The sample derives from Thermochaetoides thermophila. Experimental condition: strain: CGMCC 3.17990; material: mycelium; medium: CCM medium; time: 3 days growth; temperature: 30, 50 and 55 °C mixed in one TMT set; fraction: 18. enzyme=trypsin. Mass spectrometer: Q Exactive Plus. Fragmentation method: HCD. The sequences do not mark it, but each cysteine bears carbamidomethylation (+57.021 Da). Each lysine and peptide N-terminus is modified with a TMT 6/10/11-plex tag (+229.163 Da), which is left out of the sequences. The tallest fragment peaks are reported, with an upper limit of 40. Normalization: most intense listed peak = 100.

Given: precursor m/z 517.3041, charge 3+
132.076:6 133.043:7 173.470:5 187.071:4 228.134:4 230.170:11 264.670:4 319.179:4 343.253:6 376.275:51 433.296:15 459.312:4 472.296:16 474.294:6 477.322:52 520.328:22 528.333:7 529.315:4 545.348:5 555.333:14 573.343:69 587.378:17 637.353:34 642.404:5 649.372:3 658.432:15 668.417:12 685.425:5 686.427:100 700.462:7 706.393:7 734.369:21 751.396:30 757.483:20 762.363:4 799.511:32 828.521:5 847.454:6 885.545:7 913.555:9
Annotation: 376.28 -> y1+ +K; 477.32 -> y2+ +T; 637.35 -> y3+ +C; 319.18 -> y3++; 751.40 -> y4+ +N; 343.25 -> b1+ +I; 472.30 -> b2+ +E; 573.34 -> b3+ +T; 686.43 -> b4+ +L; 799.51 -> b5+ +L; 913.56 -> b6+ +N; 459.31 -> y2-H2O+; 734.37 -> y4-NH3+; 847.45 -> y5-NH3+; 555.33 -> b3-H2O+; 668.42 -> b4-H2O+; 545.35 -> a3+; 658.43 -> a4+; 228.13 -> internal LN; 133.04 -> Imm-C(cam); 230.17 -> whole tag
Proposed peptide: IETLLNCTK
Probability correct: 99%
Elemental formula: C62[13C]8H122N14[15N]2O20S
Theoretical neutral mass: 1548.8951 Da
Precursor mass error: -3.0 ppm